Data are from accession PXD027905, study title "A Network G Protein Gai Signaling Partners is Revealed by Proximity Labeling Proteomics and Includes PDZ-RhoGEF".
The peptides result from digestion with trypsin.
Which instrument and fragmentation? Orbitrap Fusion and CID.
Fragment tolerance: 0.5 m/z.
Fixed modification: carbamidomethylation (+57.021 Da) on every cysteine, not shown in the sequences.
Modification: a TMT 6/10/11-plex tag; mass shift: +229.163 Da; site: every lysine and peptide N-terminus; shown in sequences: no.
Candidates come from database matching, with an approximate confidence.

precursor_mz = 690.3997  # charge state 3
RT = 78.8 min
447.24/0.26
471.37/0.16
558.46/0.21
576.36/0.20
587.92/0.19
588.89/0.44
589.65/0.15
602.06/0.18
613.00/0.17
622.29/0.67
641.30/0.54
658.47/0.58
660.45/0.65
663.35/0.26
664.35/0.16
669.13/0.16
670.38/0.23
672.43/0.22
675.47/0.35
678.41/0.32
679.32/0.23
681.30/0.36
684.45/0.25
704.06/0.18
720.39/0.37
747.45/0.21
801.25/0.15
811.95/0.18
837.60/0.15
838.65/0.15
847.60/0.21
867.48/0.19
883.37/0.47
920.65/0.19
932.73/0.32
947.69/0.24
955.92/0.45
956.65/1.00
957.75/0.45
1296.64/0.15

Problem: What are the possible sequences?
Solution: SVKPASSSFGSEAK
Conf.: 99%

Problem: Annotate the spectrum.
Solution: 447.24 -> y2, 471.37 -> b5^2, 558.46 -> b7^2, 576.36 -> y3, 602.06 -> b8^2, 663.35 -> y4, 675.47 -> b9^2, 684.45 -> parent-H2O^3, 704.06 -> b10^2, 720.39 -> y5, 747.45 -> b11^2, 811.95 -> b12^2, 847.60 -> b13^2, 867.48 -> y6, 1296.64 -> y11

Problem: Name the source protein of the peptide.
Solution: Ribosomal biogenesis protein LAS1L (LAS1L, Q9Y4W2), residues 538 to 551.

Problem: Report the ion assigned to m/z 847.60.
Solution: The ion b13^2 gives the peak at m/z 847.60; it corresponds to the first 13 residues (SVKPASSSFGSEA), charge 2+.

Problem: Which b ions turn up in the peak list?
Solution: b5, b7, b8, b9, b10, b11, b12 and b13.

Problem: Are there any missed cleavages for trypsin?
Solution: Missed cleavages: none.